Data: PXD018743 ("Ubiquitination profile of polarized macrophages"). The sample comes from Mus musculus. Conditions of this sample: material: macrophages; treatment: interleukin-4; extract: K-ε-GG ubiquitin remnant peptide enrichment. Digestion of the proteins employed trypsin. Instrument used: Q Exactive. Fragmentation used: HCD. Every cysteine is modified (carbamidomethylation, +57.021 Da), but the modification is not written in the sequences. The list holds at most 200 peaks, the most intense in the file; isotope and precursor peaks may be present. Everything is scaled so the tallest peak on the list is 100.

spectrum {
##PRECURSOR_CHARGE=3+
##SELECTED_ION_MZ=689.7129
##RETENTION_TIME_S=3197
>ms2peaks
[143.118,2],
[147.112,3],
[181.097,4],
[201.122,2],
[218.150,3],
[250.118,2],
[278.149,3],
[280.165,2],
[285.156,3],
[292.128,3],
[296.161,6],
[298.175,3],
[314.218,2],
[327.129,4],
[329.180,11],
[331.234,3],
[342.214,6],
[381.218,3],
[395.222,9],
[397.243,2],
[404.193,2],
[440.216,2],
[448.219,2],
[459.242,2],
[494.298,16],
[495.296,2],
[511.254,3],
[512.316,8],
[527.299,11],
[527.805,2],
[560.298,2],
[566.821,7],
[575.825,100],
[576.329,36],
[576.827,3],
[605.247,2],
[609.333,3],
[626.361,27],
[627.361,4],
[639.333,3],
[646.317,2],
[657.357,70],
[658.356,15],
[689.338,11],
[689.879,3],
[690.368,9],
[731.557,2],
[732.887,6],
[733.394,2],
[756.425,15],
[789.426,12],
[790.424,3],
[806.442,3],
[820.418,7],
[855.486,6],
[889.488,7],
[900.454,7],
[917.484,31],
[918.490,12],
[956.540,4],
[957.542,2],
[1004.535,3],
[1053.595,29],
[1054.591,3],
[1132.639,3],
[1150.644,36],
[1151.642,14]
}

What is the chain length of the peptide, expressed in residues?
Peptide length = 19 residues.

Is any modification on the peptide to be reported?
Yes. Modification(s): a diglycine remnant of ubiquitin on K1.

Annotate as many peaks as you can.
147.112 y1 +K | 218.150 y2 +A | 331.234 y3 +L | 560.298 y6 +GGD | 657.357 y7 +P | 329.180 y7^2 | 756.425 y8 +V | 855.486 y9 +V | 956.540 y10 +T | 1053.595 y11 +P | 527.299 y11^2 | 1150.644 y12 +P | 575.825 y12^2 | 342.214 b2 +K(gg)V | 512.316 b4 +GI | 626.361 b5 +N | 789.426 b6 +Y | 395.222 b6^2 | 917.484 b7 +Q | 459.242 b7^2 | 201.122 y2-NH3 | 1132.639 y12-H2O | 566.821 y12-H2O^2 | 381.218 b3-H2O | 609.333 b5-NH3 | 900.454 b7-NH3 | 314.218 a2 | 889.488 a7 | 278.149 internal-PPT-H2O | 280.165 internal-PTV-H2O | 285.156 internal-GIN | 292.128 internal-YQ | 296.161 internal-PPT | 298.175 internal-PTV | 327.129 internal-PGGD | 397.243 internal-PTVV | 440.216 internal-PGGDL | 448.219 internal-GINY | 494.298 internal-PPTVV | 511.254 internal-PGGDLA | 527.805 y11^2+i | 576.329 y12^2+i | 576.827 y12^2+2i | 627.361 b5+i | 658.356 y7+i | 790.424 b6+i | 918.490 b7+i | 957.542 y10+i | 1054.591 y11+i | 1151.642 y12+i

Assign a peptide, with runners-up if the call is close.
  K(gg)VGINYQPPTVVPGGDLAK [very high]

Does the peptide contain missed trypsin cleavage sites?
Zero.

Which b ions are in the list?
b2, b4, b5, b6 and b7.

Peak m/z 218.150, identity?
The signal at m/z 218.150 corresponds to y2, namely the last 2 residues (AK), charge 1+.